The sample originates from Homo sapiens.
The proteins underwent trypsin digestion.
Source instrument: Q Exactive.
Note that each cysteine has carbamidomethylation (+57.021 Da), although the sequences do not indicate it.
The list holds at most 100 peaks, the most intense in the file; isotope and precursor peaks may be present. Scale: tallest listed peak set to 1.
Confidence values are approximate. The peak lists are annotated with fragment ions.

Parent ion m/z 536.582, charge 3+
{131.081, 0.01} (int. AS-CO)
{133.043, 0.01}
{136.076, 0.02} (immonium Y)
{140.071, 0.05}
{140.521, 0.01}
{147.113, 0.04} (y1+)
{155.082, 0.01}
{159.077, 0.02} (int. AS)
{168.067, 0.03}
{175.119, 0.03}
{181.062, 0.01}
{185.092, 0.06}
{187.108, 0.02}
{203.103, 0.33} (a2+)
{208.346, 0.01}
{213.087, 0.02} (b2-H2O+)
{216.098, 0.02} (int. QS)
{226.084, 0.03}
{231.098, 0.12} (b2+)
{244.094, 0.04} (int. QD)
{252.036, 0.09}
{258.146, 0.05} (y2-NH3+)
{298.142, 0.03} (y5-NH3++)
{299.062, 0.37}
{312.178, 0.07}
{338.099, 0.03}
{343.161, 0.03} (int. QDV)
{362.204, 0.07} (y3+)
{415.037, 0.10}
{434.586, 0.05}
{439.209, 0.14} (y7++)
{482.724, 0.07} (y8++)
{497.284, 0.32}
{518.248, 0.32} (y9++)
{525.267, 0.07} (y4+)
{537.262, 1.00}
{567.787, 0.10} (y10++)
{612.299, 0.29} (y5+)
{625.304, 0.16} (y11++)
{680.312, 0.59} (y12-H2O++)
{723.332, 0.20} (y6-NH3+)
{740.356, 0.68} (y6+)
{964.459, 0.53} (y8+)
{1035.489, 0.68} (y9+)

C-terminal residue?
Lysine (K).

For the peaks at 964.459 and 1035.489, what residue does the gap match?
The distance between the peaks is 71.030, which fits the residue mass of alanine (A), 71.037.

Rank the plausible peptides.
TEQDVASHQSYSQK 99%

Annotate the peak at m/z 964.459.
m/z 964.459 is labelled y8+, which refers to the last 8 residues (SHQSYSQK), charge 1+.

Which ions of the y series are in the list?
y1, y3, y4, y5, y6, y7, y8, y9, y10 and y11.